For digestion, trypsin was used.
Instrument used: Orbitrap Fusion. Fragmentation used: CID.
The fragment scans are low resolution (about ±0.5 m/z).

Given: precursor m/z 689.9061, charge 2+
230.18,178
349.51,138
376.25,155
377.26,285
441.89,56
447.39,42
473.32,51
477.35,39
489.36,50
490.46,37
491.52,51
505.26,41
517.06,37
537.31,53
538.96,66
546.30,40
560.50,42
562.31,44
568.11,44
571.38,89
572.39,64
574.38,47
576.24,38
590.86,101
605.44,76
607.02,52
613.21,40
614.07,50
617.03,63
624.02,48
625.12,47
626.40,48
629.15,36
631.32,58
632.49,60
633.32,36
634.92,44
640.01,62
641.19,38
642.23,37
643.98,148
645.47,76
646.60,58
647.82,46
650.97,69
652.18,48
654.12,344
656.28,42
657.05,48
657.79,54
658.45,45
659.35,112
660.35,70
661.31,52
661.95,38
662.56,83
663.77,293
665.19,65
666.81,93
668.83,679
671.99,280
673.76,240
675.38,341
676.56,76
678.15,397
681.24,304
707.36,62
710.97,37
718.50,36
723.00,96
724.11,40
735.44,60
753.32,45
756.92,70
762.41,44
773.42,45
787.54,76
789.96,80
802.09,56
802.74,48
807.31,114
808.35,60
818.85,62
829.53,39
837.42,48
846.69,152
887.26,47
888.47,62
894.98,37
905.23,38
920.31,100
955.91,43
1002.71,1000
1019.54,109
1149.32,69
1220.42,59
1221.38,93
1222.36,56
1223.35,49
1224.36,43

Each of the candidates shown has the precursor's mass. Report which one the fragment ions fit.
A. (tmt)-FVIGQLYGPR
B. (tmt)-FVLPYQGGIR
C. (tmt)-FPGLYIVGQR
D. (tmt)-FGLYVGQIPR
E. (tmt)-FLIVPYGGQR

Select C ((tmt)-FPGLYIVGQR). b and y ions matched in the spectrum: 6 for A, 3 for B, 9 for C, 3 for D and 4 for E.

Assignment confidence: 0.98
Peak assignments:
b1 377.26
b4-H2O 626.40
prec-H2O²⁺ 681.24
y6 735.44
b5 807.31
b5+i 808.35
b6 920.31
y9 1002.71
b7 1019.54